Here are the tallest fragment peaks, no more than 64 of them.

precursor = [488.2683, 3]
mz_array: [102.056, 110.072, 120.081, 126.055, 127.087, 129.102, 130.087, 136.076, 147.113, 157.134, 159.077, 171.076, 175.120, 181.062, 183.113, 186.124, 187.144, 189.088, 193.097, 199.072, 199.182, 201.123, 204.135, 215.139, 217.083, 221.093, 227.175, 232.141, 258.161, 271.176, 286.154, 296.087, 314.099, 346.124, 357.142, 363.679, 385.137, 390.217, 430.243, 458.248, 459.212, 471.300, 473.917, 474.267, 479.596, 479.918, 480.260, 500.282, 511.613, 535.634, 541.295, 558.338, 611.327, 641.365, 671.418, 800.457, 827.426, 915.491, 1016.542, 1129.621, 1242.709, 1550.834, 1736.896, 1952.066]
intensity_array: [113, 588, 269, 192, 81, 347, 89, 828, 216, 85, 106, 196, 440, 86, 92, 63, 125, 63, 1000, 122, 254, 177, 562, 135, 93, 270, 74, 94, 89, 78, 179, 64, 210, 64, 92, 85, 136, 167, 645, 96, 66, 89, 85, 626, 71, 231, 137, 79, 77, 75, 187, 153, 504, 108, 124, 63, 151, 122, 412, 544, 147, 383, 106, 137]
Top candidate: GYILTDELKPASR
Match probability: 0.99
Calculated mass: 1461.7827 Da; Mass error: +0.2 ppm; Explained intensity: 38%; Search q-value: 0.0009; Protein: Uncharacterized protein YwrF (ywrF, O05220); Residues: 174-186; Species: Bacillus subtilis; Order not fixed by the main ion series: G1-Y2, P10-S12
Fragment assignments: 175.120 y_1 +R; 430.243 y_4 +PAS; 558.338 y_5 +K; 671.418 y_6 +L; 800.457 y_7 +E; 915.491 y_8 +D; 458.248 y_8^2+; 1016.542 y_9 +T; 1129.621 y_10 +L; 1242.709 y_11 +I; 221.093 b_2 +GY; 193.097 a_2; 346.124 int TDE; 459.212 int LTDE; 102.056 imm(E); 136.076 imm(Y)

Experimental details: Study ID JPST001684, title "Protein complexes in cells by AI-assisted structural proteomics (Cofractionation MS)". The sample was prepared from Bacillus subtilis subsp. subtilis str. 168. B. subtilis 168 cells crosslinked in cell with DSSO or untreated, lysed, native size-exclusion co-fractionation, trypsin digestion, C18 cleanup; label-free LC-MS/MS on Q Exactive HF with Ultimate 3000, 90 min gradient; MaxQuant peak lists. The sample: strain: 168. The protease used was trypsin.